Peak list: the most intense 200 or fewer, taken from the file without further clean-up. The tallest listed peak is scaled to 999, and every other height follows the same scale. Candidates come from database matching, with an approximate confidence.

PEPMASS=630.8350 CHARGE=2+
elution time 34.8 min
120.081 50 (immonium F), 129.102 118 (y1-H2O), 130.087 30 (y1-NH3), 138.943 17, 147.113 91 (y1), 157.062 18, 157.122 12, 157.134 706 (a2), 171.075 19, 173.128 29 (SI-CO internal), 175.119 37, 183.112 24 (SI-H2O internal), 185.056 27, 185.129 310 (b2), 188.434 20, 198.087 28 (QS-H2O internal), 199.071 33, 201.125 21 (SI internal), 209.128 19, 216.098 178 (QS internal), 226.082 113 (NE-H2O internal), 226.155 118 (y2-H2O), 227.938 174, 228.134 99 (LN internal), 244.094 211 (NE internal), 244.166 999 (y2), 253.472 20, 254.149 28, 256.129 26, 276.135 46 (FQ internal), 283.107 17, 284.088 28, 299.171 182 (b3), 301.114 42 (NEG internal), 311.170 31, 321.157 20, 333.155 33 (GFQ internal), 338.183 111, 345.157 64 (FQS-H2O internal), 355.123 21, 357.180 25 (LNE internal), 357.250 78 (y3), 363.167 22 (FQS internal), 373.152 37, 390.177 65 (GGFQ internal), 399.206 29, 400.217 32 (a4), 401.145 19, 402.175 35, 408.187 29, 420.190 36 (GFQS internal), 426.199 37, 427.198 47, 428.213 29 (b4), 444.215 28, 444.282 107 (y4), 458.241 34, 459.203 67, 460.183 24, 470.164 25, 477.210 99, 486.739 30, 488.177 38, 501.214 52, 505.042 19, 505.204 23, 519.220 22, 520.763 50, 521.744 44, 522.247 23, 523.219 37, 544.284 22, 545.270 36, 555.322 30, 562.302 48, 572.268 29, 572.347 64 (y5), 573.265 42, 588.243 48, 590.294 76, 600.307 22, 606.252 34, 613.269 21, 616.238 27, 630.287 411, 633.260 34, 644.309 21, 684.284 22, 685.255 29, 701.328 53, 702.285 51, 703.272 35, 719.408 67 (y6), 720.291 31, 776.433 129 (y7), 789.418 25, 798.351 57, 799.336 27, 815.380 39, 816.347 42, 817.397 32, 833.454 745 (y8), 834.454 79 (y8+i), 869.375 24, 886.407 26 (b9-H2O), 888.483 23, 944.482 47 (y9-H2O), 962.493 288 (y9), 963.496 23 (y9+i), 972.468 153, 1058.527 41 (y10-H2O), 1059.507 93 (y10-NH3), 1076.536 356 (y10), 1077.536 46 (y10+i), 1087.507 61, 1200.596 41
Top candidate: ALNEGGFQSIPK - confident
Elemental formula: C56H89N15O18; Theoretical neutral mass: 1259.6510 Da; Error: +3.5 ppm; Intensity explained: 65%; Bond coverage: 10 of 11; Stretches of unproven order: A1-L2

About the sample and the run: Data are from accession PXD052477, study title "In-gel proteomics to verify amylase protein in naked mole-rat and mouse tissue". Species listed for the study: Mus musculus and Heterocephalus glaber. Conditions of this sample: extract: in-gel tryptic digest. Enzymatic digestion was performed using trypsin. Mass spectrometer: Orbitrap Exploris 480. Fragmentation method: HCD.